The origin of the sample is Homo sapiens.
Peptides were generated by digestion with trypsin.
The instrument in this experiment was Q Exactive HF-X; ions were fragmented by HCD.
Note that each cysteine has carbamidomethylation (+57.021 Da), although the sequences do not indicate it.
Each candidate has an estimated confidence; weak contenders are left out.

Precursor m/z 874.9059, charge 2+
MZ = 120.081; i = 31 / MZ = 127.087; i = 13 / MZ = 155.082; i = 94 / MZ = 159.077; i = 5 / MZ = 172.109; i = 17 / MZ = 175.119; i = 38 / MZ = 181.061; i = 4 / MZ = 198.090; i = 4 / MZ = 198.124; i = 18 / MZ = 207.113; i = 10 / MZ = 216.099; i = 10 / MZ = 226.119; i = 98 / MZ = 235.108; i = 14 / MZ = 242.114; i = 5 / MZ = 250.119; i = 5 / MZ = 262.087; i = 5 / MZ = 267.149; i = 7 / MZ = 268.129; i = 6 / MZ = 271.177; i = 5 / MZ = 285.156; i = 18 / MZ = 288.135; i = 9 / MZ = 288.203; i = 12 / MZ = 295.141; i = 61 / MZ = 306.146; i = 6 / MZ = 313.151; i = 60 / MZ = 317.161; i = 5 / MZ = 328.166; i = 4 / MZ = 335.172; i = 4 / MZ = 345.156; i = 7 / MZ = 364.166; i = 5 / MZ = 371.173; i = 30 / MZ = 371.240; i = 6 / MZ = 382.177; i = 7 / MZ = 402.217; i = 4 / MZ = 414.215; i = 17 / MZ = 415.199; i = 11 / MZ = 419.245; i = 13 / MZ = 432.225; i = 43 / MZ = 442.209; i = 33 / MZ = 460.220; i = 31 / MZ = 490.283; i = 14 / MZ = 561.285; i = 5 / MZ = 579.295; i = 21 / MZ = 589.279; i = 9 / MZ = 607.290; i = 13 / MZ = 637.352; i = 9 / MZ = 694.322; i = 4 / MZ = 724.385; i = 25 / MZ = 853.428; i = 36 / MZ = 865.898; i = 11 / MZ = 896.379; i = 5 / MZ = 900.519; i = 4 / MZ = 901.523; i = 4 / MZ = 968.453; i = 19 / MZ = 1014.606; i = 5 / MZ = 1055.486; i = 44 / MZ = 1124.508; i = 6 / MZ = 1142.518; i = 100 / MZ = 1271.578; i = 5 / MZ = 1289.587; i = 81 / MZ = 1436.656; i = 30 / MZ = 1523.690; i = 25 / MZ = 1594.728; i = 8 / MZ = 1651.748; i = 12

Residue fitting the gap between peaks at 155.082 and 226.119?
The observed gap, 71.037, agrees with the residue mass of alanine (A), 71.037.

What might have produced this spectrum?
PGASFFSSDESFAMIR, probability 99%

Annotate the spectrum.
  120.081 F immonium
  127.087 a2
  155.082 b2
  159.077 int AS
  175.119 y1
  198.090 int GAS-H2O
  198.124 a3
  207.113 int SF-CO
  216.099 int GAS
  226.119 b3
  235.108 int SF
  271.177 y2-NH3
  285.156 a4
  288.135 int ASF-H2O
  288.203 y2
  295.141 b4-H2O
  306.146 int ASF
  313.151 b4
  364.166 int SFF-H2O
  382.177 int SFF
  402.217 y3-NH3
  419.245 y3
  432.225 a5
  442.209 b5-H2O
  460.220 b5
  490.283 y4
  579.295 a6
  589.279 b6-H2O
  607.290 b6
  637.352 y5
  694.322 b7
  724.385 y6
  853.428 y7
  865.898 p-H2O++
  896.379 b9
  968.453 y8
  1055.486 y9
  1124.508 y10-H2O
  1142.518 y10
  1271.578 y11-H2O
  1289.587 y11
  1436.656 y12
  1523.690 y13
  1594.728 y14
  1651.748 y15